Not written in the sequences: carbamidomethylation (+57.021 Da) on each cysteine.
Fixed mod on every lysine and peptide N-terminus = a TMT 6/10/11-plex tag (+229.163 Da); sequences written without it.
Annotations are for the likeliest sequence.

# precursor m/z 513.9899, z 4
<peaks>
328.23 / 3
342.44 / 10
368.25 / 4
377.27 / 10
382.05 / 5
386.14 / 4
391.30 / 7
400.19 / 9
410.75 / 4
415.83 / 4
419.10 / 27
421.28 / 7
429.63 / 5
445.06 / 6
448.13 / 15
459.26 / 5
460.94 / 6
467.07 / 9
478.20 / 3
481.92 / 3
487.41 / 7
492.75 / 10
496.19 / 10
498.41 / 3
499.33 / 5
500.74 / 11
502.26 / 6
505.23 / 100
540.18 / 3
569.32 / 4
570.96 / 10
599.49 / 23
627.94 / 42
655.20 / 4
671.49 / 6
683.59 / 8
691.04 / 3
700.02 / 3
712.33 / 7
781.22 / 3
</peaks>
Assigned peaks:
y9 2+ 570.96
y10 2+ +G 599.49
y11 2+ +G 627.94
y11 3+ 419.10
y12 2+ +S 671.49
y12 3+ 448.13
y13 2+ +G 700.02
y13 3+ 467.07
y14 3+ +D 505.23
b2 +YF 540.18
b3 +D 655.20
b4 +G 712.33
y10 3+ or b5 2+ 400.19
Sequences that fit:
1. YFDGSGGN(deam)NHAVEHYR: 20%
2. YFDGSGGNN(deam)HAVEHYR: 20%
Neutral mass: 2051.930 Da

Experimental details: The sample was obtained from Homo sapiens. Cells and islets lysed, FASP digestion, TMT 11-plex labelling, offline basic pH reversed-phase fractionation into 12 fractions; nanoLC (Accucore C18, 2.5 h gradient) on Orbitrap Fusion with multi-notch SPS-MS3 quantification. Conditions of this sample: run type: fraction series; material: hiPSC-derived pancreatic endocrine cells and adult pancreatic islets (mixed in TMT pool); extract: basic pH reversed-phase peptide fraction. Cleavage enzyme: trypsin. Data were collected with CID fragmentation on Orbitrap Fusion. Fragment m/z values are accurate only to about 0.5.